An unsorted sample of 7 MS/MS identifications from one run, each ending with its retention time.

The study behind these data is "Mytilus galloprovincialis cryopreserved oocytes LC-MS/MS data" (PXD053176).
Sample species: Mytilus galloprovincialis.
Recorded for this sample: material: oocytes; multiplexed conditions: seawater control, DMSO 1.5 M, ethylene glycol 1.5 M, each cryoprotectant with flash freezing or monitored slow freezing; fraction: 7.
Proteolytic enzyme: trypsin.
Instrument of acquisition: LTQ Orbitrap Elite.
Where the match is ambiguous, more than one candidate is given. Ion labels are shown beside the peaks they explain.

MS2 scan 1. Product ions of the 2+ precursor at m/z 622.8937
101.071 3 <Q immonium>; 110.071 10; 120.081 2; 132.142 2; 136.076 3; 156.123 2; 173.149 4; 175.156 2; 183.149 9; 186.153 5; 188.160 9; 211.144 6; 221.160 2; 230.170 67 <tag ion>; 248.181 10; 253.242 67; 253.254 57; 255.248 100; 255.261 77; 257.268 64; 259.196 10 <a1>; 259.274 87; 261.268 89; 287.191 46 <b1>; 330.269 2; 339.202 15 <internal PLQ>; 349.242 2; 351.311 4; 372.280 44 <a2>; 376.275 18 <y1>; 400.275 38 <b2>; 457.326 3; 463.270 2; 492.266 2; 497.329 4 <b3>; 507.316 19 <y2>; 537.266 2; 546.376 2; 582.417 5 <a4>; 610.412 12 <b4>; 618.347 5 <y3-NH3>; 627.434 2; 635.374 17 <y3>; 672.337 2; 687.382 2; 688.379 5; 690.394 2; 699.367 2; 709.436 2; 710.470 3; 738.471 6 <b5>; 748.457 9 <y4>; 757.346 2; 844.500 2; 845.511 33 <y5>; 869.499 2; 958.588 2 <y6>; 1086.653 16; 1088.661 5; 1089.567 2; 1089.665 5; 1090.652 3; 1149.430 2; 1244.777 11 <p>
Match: (tmt)-GLPLQMK(tmt) - firm, 99%
Eluted at 112.4 min

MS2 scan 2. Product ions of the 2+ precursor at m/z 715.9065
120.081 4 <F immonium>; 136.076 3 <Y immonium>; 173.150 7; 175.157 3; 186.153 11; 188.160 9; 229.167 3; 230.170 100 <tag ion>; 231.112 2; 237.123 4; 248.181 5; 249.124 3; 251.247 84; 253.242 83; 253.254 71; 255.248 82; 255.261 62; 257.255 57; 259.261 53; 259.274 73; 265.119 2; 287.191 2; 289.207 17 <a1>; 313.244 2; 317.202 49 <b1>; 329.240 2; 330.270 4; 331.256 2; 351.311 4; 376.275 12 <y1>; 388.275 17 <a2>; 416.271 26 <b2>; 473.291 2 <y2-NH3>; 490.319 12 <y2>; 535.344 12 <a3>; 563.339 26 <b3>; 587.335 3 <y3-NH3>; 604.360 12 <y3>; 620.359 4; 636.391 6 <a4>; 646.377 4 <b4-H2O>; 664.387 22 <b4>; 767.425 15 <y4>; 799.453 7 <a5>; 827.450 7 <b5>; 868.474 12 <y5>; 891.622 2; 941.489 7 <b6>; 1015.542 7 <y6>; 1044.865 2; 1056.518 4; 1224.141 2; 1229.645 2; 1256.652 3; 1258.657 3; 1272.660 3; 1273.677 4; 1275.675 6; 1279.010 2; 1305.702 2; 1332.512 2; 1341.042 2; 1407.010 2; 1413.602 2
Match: (tmt)-SVFTYNNK(tmt) - firm, 99%
Eluted at 95.9 min

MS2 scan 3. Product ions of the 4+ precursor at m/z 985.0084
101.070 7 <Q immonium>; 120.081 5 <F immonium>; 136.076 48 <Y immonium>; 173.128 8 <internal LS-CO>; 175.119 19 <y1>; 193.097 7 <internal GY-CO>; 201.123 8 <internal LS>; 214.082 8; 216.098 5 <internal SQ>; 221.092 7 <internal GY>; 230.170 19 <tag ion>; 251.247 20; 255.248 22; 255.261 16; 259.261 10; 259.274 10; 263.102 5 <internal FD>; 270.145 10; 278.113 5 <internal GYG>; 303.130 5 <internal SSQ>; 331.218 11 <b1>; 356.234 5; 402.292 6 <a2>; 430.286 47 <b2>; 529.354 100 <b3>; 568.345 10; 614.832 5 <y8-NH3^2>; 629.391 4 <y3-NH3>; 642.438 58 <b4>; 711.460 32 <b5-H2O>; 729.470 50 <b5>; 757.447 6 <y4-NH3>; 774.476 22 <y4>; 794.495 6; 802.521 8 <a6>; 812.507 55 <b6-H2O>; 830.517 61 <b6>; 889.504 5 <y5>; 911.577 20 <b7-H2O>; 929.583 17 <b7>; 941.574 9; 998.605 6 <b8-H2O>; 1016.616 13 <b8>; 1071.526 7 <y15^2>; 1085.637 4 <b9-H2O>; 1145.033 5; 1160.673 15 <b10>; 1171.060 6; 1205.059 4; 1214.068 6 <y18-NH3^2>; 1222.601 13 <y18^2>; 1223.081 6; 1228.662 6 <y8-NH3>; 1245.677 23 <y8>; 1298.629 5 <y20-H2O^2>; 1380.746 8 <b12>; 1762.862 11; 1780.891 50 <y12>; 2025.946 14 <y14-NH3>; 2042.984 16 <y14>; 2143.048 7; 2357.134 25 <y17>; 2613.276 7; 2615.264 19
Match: (tmt)-TVVLSTVSSGYGLSSQVFDFSWDAERDQNK(tmt)R - firm, 99%
Eluted at 166.4 min

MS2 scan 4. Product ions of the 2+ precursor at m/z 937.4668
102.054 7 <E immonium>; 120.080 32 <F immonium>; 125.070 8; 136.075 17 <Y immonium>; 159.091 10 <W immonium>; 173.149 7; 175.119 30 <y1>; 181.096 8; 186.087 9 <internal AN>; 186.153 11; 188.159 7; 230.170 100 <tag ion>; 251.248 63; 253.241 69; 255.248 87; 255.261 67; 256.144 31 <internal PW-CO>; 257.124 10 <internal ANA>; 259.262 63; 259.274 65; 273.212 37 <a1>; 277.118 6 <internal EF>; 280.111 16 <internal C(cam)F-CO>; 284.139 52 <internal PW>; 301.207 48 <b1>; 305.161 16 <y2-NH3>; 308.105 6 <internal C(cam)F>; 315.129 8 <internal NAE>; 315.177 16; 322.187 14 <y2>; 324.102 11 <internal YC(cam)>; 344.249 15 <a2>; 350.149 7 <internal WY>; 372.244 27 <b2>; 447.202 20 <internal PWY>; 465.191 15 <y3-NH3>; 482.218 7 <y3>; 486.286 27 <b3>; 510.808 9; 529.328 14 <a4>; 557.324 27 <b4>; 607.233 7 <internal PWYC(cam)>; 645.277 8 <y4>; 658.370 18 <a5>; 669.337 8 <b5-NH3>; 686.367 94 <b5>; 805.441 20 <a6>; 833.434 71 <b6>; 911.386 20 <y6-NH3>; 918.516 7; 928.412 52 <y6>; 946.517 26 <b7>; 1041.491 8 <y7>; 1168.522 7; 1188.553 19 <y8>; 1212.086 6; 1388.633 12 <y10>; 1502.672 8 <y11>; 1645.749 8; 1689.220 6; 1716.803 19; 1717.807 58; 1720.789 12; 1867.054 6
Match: (tmt)-AANAEFLPWYC(cam)FR - firm, 99%
Eluted at 162.2 min

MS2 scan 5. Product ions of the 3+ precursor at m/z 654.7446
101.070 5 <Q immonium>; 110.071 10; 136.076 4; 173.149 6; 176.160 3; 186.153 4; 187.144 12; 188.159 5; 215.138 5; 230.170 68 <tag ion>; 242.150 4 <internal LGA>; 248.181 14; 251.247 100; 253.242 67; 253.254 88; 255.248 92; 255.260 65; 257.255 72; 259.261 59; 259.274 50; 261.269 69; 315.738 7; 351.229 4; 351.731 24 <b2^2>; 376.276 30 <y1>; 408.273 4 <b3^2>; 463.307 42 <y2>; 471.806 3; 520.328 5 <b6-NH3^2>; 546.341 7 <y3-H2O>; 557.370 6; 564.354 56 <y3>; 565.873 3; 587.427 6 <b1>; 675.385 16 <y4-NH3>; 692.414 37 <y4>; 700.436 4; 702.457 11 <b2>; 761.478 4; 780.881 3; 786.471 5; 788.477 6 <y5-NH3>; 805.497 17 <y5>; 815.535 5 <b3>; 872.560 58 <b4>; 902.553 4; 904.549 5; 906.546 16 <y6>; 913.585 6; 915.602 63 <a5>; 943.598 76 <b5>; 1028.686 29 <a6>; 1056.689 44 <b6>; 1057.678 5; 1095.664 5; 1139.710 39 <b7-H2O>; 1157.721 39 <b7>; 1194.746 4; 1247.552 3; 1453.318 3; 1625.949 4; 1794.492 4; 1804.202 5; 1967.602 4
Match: (tmt)-K(tmt)DLGALTLQTSK(tmt) - firm, 99%
Eluted at 109.3 min

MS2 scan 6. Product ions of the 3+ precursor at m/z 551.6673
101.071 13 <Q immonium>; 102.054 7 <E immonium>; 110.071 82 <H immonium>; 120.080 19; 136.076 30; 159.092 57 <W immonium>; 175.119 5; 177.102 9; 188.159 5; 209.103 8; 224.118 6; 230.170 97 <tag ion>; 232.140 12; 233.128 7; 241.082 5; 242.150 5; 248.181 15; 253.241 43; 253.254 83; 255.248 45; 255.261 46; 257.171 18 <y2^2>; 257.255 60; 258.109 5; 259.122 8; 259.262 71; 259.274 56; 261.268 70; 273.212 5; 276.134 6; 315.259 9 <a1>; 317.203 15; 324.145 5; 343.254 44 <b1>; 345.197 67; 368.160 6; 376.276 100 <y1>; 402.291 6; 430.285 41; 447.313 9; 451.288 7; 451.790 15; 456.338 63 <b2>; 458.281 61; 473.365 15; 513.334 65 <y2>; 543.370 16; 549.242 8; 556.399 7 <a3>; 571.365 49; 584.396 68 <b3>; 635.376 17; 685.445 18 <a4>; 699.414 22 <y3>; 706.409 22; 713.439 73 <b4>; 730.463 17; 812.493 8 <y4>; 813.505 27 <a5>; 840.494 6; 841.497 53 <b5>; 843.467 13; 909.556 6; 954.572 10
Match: (tmt)-LLQEQLWHK(tmt) - firm, 99%
Eluted at 120.3 min

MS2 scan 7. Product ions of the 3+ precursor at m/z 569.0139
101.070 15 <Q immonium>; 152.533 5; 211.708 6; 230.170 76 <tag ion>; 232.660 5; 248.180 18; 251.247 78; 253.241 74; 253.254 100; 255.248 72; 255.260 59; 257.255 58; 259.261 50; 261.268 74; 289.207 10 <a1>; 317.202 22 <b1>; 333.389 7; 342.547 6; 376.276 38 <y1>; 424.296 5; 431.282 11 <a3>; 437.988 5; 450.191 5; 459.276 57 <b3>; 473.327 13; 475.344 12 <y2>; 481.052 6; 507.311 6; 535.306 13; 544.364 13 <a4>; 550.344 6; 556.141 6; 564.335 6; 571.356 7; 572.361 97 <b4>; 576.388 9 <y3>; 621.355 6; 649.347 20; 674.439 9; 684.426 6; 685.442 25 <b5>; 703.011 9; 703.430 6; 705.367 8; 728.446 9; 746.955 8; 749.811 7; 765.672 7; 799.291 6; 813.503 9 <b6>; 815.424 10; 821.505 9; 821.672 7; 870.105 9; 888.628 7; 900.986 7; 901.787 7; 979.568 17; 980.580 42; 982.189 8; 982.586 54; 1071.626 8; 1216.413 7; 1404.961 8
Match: (tmt)-SAALIQQSTTVK(tmt) - firm, 99%
Eluted at 97.3 min